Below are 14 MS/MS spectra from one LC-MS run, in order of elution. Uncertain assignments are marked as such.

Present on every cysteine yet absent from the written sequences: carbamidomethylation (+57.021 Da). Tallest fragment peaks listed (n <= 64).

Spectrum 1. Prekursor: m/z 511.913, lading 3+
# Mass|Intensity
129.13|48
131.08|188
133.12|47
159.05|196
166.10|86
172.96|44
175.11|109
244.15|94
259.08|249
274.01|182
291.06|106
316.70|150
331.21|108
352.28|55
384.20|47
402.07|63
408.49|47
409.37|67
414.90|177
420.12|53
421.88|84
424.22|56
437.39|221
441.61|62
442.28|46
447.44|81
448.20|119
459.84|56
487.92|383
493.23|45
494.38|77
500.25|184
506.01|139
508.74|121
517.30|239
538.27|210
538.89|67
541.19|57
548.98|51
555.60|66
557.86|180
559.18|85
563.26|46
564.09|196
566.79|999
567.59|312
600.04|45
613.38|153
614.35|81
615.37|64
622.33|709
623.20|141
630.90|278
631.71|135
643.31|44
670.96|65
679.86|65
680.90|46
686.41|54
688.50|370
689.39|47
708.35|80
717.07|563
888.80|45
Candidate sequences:
  TGDQGTTGLAN[Deamidated]GERR	99%
Formula: C59H100N22O26; Intensity explained: 52%; Backbone bonds with an ion: 11 of 14; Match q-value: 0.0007; Protein match: Corrinoid adenosyltransferase (meaD, A0A2N9AUP8); Organism: Methylorubrum extorquens
Fragment annotation: {"a2": 131.08, "b2": 159.05, "y2²⁺": 166.10, "y1": 175.11, "b3": 274.01, "y5²⁺": 316.70, "y2": 331.21, "y6²⁺": 352.28, "b4-H2O": 384.20, "b4": 402.07, "y8²⁺": 437.39, "y9²⁺": 487.92, "y4-NH3 or b11-H2O²⁺": 500.25, "prec-H2O³⁺": 506.01, "y4": 517.30, "y11-H2O²⁺": 557.86, "y11²⁺": 566.79, "y12²⁺": 630.90, "b7-H2O": 643.31, "y13²⁺": 688.50, "y14²⁺": 717.07}

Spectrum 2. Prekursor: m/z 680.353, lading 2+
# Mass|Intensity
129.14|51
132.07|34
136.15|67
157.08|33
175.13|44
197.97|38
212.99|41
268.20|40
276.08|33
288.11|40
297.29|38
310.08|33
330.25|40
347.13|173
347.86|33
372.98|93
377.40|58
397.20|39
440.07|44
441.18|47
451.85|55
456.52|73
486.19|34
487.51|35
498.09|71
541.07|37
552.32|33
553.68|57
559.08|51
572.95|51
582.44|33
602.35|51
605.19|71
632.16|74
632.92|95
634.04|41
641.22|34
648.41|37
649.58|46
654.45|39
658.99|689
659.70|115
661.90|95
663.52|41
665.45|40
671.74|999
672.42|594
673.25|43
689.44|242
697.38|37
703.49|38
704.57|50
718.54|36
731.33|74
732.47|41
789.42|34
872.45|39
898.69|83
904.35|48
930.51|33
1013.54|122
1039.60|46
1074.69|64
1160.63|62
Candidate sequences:
  [Carbamyl]-RSGIVDQVDATR	80%
Fragment annotation: {"y1-H2O": 157.08, "y1": 175.13, "y2": 276.08, "y3-NH3": 330.25, "y3": 347.13, "b6-NH3": 654.45, "prec-H2O²⁺": 671.74, "y6": 689.44, "b8": 898.69, "b9": 1013.54, "y11": 1160.63}

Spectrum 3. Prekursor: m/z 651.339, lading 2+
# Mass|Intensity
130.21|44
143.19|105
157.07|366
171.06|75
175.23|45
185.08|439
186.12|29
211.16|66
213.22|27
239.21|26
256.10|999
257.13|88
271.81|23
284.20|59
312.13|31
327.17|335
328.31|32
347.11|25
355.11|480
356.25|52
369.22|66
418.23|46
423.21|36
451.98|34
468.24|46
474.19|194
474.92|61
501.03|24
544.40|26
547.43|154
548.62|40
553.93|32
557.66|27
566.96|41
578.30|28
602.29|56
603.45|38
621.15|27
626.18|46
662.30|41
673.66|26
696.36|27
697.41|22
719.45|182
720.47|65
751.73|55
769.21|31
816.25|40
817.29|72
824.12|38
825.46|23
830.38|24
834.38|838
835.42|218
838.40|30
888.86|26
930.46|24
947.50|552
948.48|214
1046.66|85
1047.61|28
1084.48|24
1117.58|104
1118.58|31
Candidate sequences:
  AIAVIN[Deamidated]GDEATAR	90%
Formula: C54H92N16O21; Intensity explained: 79%; Backbone bonds with an ion: 10 of 12
Fragment annotation: {"a2": 157.07, "y1": 175.23, "b2": 185.08, "b3": 256.10, "a4": 327.17, "y3": 347.11, "b4": 355.11, "b4+i": 356.25, "y4": 418.23, "b5": 468.24, "y9²⁺": 474.19, "y5": 547.43, "y5+i": 548.62, "y6": 662.30, "y7": 719.45, "y7+i": 720.47, "y8-NH3": 817.29, "y8": 834.38, "y8+i": 835.42, "y9-NH3": 930.46, "y9": 947.50, "y9+i": 948.48, "y10": 1046.66, "y10+i": 1047.61, "y11": 1117.58, "y11+i": 1118.58}

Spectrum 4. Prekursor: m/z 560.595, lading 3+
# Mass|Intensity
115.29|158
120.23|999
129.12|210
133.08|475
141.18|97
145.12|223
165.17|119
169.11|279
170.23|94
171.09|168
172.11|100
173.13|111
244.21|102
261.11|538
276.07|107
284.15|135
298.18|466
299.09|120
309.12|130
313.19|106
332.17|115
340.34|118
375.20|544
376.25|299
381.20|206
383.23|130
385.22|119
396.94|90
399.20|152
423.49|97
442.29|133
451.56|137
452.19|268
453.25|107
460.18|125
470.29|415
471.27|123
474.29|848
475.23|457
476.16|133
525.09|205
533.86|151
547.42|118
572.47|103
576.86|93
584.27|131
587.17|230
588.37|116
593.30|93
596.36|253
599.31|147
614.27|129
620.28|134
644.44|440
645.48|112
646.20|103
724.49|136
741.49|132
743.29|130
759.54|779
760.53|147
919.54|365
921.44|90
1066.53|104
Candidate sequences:
  GSPAETAFCN[Deamidated]GLVNNK	98%
Formula: C70H110N20O26S; Intensity explained: 51%; Backbone bonds with an ion: 11 of 15; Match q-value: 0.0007; Protein match: 5,6,7,8-tetrahydromethanopterin hydro-lyase (Mchl_2169, B7KXE2); Organism: Methylorubrum extorquens
Fragment annotation: {"F immonium": 120.23, "y1-H2O": 129.12, "b2": 145.12, "y2-NH3": 244.21, "y2": 261.11, "b4": 313.19, "y3": 375.20, "b8²⁺": 381.20, "b5": 442.29, "y8²⁺": 460.18, "y4": 474.29, "y9²⁺": 533.86, "b11²⁺": 547.42, "b7-H2O": 596.36, "b7": 614.27, "y11²⁺": 620.28, "y6": 644.44, "y6+i": 645.48, "y7-H2O": 741.49, "y7": 759.54, "y7+i": 760.53, "y8": 919.54, "b9": 921.44, "y9": 1066.53}

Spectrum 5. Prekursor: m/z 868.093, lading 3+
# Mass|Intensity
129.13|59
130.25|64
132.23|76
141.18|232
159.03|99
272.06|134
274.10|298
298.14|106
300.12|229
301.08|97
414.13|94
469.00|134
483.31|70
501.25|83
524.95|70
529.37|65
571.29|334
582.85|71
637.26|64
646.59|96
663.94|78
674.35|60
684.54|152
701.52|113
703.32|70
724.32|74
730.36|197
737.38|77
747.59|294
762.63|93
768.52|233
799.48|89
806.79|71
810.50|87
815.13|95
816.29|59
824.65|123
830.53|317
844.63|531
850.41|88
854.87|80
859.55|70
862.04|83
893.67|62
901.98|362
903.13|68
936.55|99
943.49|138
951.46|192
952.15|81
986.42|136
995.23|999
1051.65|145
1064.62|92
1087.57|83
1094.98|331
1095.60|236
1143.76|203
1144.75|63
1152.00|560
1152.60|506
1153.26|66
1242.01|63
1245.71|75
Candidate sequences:
  IWNSLSVN[Deamidated]GHSDQVQHDLPAEVR	70%
  IWNSLSVNGHSDQ[Deamidated]VQHDLPAEVR	5%
Fragment annotation for the first candidate: {"W immonium": 159.03, "a2": 272.06, "y2": 274.10, "b2": 300.12, "b3": 414.13, "y8²⁺": 469.00, "b4-H2O": 483.31, "b4": 501.25, "y5": 571.29, "y11-H2O²⁺": 637.26, "y11²⁺": 646.59, "y18³⁺": 663.94, "y6": 684.54, "b6 or y19³⁺": 701.52, "y20³⁺": 730.36, "y13²⁺": 747.59, "y21³⁺": 768.52, "y7": 799.48, "y14-H2O²⁺": 806.79, "y22³⁺": 830.53, "y15²⁺": 844.63, "prec-H2O³⁺": 862.04, "y16²⁺": 901.98, "y8": 936.55, "y18²⁺": 995.23, "y19²⁺": 1051.65, "y9": 1064.62, "y20²⁺": 1094.98, "y21²⁺": 1152.00}

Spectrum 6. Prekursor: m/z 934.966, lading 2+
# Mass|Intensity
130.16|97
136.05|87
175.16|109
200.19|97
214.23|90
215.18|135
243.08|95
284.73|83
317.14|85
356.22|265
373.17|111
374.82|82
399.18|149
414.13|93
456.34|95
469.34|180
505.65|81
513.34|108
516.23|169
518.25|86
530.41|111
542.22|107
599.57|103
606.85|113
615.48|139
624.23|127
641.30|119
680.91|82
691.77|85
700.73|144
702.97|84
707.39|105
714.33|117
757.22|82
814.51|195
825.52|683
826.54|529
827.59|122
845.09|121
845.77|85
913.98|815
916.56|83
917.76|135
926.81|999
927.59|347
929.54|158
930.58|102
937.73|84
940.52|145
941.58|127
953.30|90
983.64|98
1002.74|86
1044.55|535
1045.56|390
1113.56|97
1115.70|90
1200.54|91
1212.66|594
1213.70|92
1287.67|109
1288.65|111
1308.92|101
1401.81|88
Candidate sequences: not identified

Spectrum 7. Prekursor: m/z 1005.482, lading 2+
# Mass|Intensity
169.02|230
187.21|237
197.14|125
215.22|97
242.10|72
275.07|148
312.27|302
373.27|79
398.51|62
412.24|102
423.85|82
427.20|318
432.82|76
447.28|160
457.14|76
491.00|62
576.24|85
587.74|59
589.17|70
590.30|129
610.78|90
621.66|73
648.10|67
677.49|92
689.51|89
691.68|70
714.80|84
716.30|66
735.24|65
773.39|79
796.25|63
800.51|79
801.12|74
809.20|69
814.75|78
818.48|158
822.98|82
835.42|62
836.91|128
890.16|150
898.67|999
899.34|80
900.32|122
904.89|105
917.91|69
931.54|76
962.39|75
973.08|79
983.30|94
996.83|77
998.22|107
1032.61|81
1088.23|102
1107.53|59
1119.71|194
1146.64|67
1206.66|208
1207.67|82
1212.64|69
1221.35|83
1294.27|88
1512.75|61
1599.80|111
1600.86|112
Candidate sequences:
  TLPVN[Deamidated]DYSSTIELEGDGAK	90%
Formula: C86H136N20O35; Intensity explained: 43%; Backbone bonds with an ion: 11 of 18; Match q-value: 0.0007
Fragment annotation: {"a2": 187.21, "b2-H2O": 197.14, "b2": 215.22, "b3": 312.27, "y4-NH3": 373.27, "y5": 447.28, "y6": 576.24, "y7": 689.51, "y8": 818.48, "y17²⁺": 898.67, "y9": 931.54, "y10": 1032.61, "y11": 1119.71, "y12": 1206.66, "y12+i": 1207.67, "y15": 1599.80, "y15+i": 1600.86}

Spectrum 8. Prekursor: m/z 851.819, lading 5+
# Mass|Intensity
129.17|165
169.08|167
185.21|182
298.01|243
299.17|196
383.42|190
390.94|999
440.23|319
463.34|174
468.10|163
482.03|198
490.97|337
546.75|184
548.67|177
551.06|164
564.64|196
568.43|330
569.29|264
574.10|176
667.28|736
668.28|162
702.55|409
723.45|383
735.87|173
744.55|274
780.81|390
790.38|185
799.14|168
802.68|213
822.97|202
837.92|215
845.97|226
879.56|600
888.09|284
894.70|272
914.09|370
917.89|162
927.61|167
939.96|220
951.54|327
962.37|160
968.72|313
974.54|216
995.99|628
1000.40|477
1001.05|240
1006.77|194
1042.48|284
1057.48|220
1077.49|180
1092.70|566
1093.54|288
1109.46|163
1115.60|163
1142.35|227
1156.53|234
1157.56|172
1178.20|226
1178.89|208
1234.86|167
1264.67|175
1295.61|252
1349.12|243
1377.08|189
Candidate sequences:
  RPSQVVLVTECSMADNIAVANPDIEFIKPCN[Deamidated]LCPHMK	50%
  RPSQVVLVTECSMADNIAVANPDIEFIKPCNLCPHMK isolated at M+1	15%
  RPSQVVLVTECSMADNIAVAN[Deamidated]PDIEFIKPCNLCPHMK	10%
Fragment annotation for the first candidate: {"a1 or y1-H2O": 129.17, "b7²⁺": 390.94, "b8²⁺": 440.23, "b9²⁺": 490.97, "b5": 568.43, "b6": 667.28, "b6+i": 668.28, "b13²⁺": 744.55, "b8": 879.56, "b16²⁺ or y14²⁺": 894.70, "y16²⁺": 1000.40, "y8-H2O": 1042.48, "y28³⁺ or b10-NH3": 1092.70, "y20²⁺": 1178.20, "y21²⁺ or b23²⁺": 1234.86, "y23²⁺": 1349.12}

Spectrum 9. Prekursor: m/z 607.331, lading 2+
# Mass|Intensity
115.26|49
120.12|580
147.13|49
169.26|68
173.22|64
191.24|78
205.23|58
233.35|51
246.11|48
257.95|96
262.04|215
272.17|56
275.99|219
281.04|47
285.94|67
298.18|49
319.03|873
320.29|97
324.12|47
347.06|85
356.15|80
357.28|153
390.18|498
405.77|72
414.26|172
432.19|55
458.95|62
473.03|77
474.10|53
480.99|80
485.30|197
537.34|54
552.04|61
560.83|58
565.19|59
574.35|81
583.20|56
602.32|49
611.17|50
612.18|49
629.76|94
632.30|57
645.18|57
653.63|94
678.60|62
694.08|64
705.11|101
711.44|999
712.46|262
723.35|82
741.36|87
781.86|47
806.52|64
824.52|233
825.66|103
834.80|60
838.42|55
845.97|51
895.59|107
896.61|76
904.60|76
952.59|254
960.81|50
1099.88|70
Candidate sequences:
  [Carbamyl]-AFGALPEAGPLK	90%
Formula: C56H88N14O16; Intensity explained: 60%; Backbone bonds with an ion: 7 of 11; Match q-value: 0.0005
Fragment annotation: {"F immonium": 120.12, "y1": 147.13, "b2": 262.04, "b3": 319.03, "y3": 357.28, "b4": 390.18, "y4": 414.26, "y5 or b5-H2O": 485.30, "y7": 711.44, "y7+i": 712.46, "y8-H2O": 806.52, "y8": 824.52, "y8+i": 825.66, "y9": 895.59, "y9+i": 896.61, "y10": 952.59}

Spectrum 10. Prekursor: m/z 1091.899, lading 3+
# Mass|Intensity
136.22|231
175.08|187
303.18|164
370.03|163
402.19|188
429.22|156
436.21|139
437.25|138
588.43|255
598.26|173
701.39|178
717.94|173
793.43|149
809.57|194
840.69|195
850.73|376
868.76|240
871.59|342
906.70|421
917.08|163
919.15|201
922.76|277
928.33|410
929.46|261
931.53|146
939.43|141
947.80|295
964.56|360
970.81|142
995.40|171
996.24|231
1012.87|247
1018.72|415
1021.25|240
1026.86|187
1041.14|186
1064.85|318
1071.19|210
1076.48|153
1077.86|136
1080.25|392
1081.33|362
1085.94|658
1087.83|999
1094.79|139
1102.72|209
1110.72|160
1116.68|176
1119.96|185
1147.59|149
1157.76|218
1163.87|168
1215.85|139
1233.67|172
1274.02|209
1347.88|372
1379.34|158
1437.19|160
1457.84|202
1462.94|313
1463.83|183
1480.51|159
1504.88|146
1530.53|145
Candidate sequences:
  LTVDAVKEREEWELLN[Deamidated]NSQFGLLGEVAGR	55%
  LTVDAVKEREEWELLNN[Deamidated]SQFGLLGEVAGR	35%
Fragment annotation for the first candidate: {"y3": 303.18, "y6": 588.43, "y7": 701.39, "y9": 871.59, "b15²⁺": 906.70, "y10": 1018.72, "b17²⁺": 1021.25, "b18²⁺": 1064.85, "prec-H2O³⁺": 1085.94, "y12-H2O": 1215.85, "y12": 1233.67, "y13": 1347.88, "b25²⁺": 1437.19, "y14": 1462.94, "y14+i": 1463.83, "y27²⁺": 1530.53}

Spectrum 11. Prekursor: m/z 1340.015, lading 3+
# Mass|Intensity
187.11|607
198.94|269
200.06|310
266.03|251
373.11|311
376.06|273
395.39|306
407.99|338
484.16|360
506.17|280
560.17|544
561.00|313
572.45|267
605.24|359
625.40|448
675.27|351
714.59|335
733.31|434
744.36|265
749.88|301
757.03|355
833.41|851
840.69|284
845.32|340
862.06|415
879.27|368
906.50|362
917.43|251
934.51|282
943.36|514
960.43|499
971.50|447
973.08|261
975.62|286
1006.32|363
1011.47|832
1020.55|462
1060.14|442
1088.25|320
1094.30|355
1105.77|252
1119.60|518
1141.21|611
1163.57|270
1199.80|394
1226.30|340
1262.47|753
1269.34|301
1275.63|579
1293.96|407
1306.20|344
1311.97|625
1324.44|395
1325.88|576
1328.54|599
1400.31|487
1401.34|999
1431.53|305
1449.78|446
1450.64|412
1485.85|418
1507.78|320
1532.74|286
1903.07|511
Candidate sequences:
  TIPYDTLIMAVGSTTNDFGTPGVAEHAIALDTKEQALR isolated at M+1	90%
Formula: C176H282N46O59S; Intensity explained: 23%; Backbone bonds with an ion: 9 of 37; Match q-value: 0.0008
Fragment annotation: {"a2": 187.11, "b5-H2O or y10²⁺": 572.45, "y6": 744.36, "y15²⁺": 833.41, "y7": 845.32, "b8": 917.43, "y8": 960.43, "b10": 1119.60, "b12": 1275.63, "y37³⁺": 1306.20, "y12 or y25²⁺": 1328.54, "y27²⁺": 1400.31, "y28²⁺": 1449.78}

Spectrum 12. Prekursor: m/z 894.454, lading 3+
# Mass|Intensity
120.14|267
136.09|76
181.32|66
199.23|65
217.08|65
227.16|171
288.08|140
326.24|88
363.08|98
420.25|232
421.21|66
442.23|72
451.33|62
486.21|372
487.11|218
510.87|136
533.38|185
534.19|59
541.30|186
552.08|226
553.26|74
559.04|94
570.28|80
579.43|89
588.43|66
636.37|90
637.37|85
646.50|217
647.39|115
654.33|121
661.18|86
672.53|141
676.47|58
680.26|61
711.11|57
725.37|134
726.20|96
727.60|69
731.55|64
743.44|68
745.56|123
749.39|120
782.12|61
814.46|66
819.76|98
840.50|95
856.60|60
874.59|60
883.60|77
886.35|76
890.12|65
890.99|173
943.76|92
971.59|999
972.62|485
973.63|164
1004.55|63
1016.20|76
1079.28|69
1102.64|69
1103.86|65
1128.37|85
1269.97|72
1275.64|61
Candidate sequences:
  TGEATVLAAEGQFTDAM[Oxidation]PEVLIGSTR isolated at M+1	90%
Formula: C114H186N30O42S; Intensity explained: 57%; Backbone bonds with an ion: 15 of 25; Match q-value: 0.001; Protein match: Formaldehyde activating enzyme homolog (fae, A0A2N9AUZ8); Organism: Methylorubrum extorquens
Fragment annotation: {"F immonium": 120.14, "b3": 288.08, "y3": 363.08, "y4": 420.25, "y4+i": 421.21, "b5-H2O": 442.23, "y9²⁺": 486.21, "y5": 533.38, "y5+i": 534.19, "b6-H2O": 541.30, "y6": 646.50, "y6+i": 647.39, "b7-H2O": 654.33, "b7": 672.53, "b8-H2O": 725.37, "y7-H2O": 727.60, "b8": 743.44, "y7": 745.56, "b16²⁺": 782.12, "b9": 814.46, "y8-H2O": 856.60, "y8": 874.59, "b10": 943.76, "y9": 971.59, "y9+i": 972.62, "b12": 1128.37, "b13": 1275.64}

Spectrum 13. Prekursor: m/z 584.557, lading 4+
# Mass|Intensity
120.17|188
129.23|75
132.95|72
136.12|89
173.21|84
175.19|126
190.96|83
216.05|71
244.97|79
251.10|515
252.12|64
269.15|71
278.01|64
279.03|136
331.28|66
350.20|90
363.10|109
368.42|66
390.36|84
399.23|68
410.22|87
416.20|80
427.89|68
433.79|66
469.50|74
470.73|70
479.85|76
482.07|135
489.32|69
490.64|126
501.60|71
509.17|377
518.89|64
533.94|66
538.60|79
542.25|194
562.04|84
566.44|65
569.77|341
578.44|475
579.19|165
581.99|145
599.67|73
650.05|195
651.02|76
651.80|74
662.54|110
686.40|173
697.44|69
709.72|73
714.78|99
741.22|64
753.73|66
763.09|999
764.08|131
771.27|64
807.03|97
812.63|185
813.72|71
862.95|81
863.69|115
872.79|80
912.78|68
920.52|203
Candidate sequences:
  N[Deamidated]YAFNTVPEHVVGLMFALRR	60%
  NYAFN[Deamidated]TVPEHVVGLMFALRR	30%
Fragment annotation for the first candidate: {"F immonium": 120.17, "Y immonium": 136.12, "y1": 175.19, "a2": 251.10, "b2": 279.03, "y2": 331.28, "b3": 350.20, "y13³⁺": 509.17, "y14³⁺": 542.25, "y11²⁺": 650.05, "y5": 662.54, "y12²⁺": 714.78, "y13²⁺": 763.09, "y14²⁺": 812.63, "y15²⁺": 862.95}

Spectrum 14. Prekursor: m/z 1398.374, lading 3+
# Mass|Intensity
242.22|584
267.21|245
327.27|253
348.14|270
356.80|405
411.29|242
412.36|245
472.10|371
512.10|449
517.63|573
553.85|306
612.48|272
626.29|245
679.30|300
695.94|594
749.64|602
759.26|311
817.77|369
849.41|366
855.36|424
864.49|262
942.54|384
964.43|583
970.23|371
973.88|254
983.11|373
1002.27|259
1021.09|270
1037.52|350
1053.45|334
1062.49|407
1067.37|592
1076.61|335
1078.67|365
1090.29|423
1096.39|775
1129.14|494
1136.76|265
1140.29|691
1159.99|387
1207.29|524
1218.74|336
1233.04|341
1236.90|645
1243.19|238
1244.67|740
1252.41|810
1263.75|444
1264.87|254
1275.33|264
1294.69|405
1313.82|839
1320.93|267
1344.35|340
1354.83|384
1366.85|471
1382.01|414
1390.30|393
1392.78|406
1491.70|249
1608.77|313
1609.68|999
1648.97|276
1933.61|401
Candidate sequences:
  LVNLGNATGHPSFVMSASFTNQTLAQIELWTNPGKYER isolated at M+1	45%
  LVNLGN[Deamidated]ATGHPSFVMSASFTNQTLAQIELWTNPGKYER	5%
Fragment annotation for the first candidate: {"b3": 327.27, "a4": 412.36, "y6": 749.64, "y13²⁺": 817.77, "y8": 964.43, "y33³⁺": 1233.04, "b24²⁺": 1244.67, "y10": 1263.75, "y10+i": 1264.87, "y22-H2O²⁺": 1275.33, "b26²⁺": 1344.35, "y11": 1392.78, "y28²⁺": 1608.77, "y35²⁺": 1933.61}

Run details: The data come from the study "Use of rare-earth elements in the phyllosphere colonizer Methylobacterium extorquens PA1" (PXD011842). The sample under study is from Methylorubrum extorquens PA1. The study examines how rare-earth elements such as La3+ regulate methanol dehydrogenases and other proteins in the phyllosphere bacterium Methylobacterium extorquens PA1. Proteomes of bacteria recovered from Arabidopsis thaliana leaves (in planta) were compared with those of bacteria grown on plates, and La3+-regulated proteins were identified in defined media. The sample: strain: PA1; material: bacterial cells. The peptides result from digestion with trypsin. Spectra from Orbitrap Fusion, fragmentation method HCD. Fragments were measured at unit resolution, so match them within 0.5 m/z.